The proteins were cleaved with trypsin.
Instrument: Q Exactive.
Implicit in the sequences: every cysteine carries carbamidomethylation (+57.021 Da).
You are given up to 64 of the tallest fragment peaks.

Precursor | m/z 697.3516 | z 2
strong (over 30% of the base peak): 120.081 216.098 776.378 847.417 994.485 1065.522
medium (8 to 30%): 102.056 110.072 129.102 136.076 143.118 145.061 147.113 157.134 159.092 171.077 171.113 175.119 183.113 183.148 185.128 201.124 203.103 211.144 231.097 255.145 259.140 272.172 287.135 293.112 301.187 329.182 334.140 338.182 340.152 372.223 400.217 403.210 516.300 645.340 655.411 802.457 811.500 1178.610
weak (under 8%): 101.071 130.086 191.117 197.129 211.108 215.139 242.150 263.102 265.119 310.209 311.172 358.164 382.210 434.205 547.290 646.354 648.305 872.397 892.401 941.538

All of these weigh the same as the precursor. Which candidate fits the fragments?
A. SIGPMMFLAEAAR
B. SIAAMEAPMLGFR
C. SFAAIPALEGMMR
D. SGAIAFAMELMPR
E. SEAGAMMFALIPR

SGAIAFAMELMPR, listed as D. Tally of matched b and y ions: 2 for A, 2 for B, 1 for C, 15 for D and 2 for E.

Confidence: almost certain
Peak annotations:
ion	m/z
y1	175.119
y2	272.172
y3	403.210
y4	516.300
y5	645.340
y6	776.378
y7	847.417
y8	994.485
y9	1065.522
y10	1178.610
b2	145.061
b3	216.098
b4	329.182
b5	400.217
b6	547.290
y2-17	255.145
b4-18	311.172
b5-18	382.210
a4	301.187
a5	372.223
AI-28 internal	157.134
AI internal	185.128
GAI internal	242.150
imm. E	102.056
imm. F	120.081